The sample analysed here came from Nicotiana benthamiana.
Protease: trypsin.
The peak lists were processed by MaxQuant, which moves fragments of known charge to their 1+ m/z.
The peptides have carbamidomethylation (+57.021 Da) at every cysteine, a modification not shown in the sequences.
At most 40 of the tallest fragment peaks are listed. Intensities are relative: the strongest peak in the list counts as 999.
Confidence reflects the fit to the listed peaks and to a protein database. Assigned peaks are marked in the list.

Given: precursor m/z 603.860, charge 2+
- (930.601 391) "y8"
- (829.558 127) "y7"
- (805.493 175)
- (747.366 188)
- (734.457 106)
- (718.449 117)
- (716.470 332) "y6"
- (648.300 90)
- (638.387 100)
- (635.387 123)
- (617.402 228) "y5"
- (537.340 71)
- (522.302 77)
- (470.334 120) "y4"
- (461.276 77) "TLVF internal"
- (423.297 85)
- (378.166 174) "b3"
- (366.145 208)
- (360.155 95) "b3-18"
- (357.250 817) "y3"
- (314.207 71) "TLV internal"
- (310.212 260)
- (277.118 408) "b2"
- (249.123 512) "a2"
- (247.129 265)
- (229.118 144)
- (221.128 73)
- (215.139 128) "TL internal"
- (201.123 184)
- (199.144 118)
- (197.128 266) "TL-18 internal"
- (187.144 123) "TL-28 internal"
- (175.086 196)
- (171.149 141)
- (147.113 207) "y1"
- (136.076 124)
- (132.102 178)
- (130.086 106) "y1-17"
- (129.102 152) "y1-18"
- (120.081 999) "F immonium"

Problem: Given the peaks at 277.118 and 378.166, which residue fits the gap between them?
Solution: A gap of 101.048 fits threonine (T), residue mass 101.048.

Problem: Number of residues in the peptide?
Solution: 10 residues in total.

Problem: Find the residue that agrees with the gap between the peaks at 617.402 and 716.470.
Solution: The gap equals 99.068 and corresponds to valine (V), which has a residue mass of 99.068.

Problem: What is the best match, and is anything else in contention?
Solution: FETLVFIPLK [99%]

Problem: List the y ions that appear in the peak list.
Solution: y1, y3, y4, y5, y6, y7 and y8.

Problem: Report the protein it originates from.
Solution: Transcription factor (LOC104248499, A0A1U7YG33, Nicotiana sylvestris), residues 194 to 203.